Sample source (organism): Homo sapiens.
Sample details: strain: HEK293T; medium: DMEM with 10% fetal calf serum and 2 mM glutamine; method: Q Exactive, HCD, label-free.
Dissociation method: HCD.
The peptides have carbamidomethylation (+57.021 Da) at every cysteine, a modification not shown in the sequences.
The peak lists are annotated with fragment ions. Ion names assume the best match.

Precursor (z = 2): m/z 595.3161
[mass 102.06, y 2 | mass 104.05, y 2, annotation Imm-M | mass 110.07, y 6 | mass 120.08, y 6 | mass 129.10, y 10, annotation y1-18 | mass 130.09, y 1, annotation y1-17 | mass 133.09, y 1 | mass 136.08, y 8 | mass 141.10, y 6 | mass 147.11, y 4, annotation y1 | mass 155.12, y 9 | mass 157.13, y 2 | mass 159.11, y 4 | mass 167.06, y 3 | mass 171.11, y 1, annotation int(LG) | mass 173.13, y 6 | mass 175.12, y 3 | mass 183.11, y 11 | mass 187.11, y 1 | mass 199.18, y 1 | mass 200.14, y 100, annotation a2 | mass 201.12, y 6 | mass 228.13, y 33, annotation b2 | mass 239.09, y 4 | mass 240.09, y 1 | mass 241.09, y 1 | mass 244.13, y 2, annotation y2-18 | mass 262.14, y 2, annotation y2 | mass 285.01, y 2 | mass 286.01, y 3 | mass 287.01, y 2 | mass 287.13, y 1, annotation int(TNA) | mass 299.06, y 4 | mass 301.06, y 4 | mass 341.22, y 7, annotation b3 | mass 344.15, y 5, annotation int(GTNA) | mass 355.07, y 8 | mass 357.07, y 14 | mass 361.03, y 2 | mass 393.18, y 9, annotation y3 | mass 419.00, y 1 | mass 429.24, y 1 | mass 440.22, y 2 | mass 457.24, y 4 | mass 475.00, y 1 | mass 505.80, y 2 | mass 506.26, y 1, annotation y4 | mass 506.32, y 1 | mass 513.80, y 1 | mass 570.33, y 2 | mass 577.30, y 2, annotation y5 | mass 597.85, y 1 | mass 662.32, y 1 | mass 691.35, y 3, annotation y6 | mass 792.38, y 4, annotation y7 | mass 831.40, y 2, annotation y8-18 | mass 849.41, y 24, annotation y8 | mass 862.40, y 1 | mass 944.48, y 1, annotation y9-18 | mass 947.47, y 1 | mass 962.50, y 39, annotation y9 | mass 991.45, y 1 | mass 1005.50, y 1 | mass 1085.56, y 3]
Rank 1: NILGTNAIMDK [0.99]
Precursor mass error: +0.3 ppm | Bonds covered: 9 of 10 | Protein match: Heterogeneous nuclear ribonucleoprotein U-like protein 1 (HNRNPUL1, Q9BUJ2) | Observed mass: 1188.618 Da | Order taken from the database: N1-I2